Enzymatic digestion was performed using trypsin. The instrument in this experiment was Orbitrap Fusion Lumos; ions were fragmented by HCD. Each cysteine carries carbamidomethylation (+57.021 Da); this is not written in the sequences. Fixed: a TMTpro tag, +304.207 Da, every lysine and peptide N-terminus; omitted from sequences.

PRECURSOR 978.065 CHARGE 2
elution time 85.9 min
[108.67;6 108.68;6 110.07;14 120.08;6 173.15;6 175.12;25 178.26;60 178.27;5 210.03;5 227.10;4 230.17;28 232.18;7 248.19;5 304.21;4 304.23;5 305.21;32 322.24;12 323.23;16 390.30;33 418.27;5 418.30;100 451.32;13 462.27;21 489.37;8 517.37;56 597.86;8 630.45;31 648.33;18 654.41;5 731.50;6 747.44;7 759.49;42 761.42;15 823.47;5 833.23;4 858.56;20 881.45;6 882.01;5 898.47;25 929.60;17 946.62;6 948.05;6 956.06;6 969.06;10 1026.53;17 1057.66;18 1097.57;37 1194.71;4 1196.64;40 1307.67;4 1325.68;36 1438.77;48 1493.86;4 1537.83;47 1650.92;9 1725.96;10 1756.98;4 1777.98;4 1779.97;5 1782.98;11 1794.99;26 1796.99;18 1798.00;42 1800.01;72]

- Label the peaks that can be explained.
  175.12 is y1 | 462.27 is y4 | 648.33 is y6 | 761.42 is y7 | 898.47 is y8 | 1026.53 is y9 | 1097.57 is y10 | 1196.64 is y11 | 1325.68 is y12 | 1438.77 is y13 | 1537.83 is y14 | 418.30 is b1 | 517.37 is b2 | 630.45 is b3 | 759.49 is b4 | 858.56 is b5 | 929.60 is b6 | 1057.66 is b7 | 1194.71 is b8 | 597.86 is b8^2 | 654.41 is b9^2 | 1493.86 is b11 | 747.44 is b11^2 | 881.45 is y8-NH3 | 1307.67 is y12-H2O | 882.01 is b14-H2O^2 | 390.30 is a1 | 489.37 is a2 | 731.50 is a4 | 969.06 is precursor-H2O^2 | 110.07 is imm. H | 305.21 is tag ion

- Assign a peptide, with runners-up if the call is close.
  LVLEVAQHLGESTVR (confidence 0.99)

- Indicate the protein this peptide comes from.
  ATP synthase F(1) complex catalytic subunit beta, mitochondrial (Atp5f1b, P56480), residues 95 to 109.